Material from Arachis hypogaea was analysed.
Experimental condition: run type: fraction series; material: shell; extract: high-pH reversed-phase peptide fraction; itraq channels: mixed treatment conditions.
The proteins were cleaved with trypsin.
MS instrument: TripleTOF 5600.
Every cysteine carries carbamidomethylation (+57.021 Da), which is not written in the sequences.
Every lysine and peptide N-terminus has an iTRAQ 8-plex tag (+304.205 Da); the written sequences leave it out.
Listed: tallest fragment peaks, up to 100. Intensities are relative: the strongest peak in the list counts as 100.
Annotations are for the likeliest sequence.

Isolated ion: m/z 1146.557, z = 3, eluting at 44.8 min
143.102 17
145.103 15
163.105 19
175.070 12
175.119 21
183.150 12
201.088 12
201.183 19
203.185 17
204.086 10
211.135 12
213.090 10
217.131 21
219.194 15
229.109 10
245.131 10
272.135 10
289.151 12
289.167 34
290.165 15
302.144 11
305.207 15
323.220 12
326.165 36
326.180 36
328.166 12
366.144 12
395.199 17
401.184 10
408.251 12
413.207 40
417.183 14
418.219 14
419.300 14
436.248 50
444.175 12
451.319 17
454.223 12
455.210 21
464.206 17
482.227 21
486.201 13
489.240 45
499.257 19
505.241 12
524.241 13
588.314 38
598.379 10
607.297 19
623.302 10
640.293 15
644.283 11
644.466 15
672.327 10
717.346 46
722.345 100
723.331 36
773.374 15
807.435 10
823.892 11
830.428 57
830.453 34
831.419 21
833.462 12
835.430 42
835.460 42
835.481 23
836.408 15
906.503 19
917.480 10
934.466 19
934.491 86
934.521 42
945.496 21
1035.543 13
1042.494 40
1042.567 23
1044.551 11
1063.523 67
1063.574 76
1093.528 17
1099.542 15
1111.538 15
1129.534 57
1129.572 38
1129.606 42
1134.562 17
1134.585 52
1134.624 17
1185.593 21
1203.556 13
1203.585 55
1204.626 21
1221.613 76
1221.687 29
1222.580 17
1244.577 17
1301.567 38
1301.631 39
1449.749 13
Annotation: 175.119: y1 +R, 289.167: y2 +N, 489.240: y4 +AE, 588.314: y5 +V, 717.346: y6 +E, 830.428: y7 +L, 1129.534: y10 +SPD, 1244.577: y11 +D, 773.374: y14 2+ +PFG, 823.892: y15 2+ +T, 436.248: b1 +M, 722.345: b4 +GND, 835.430: b5 +L, 934.491: b6 +V, 1063.523: b7 +E, 1134.585: b8 +A, 1221.613: b9 +S, 272.135: y2-NH3, 401.184: y3-NH3, 1111.538: y10-H2O, 917.480: b6-NH3, 1203.585: b9-H2O, 1301.631: b10-NH3, 408.251: a1, 807.435: a5, 906.503: a6, 1035.543: a7, 413.207: int SPLD
Suggested sequence: MGNDLVEASPLDSSATPFGDSPDLEVAENR (confident)
Mods: only the fixed ones | Molecular formula: C138[13C]7H229N38[15N]O55S | Explained intensity: 43% | Bond coverage: 17 of 29 | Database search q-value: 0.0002 | Measured neutral mass: 3436.649 Da | Order not fixed by the main ion series: G2-D4, P10-A15, P17-G19, S21-D23, A27-E28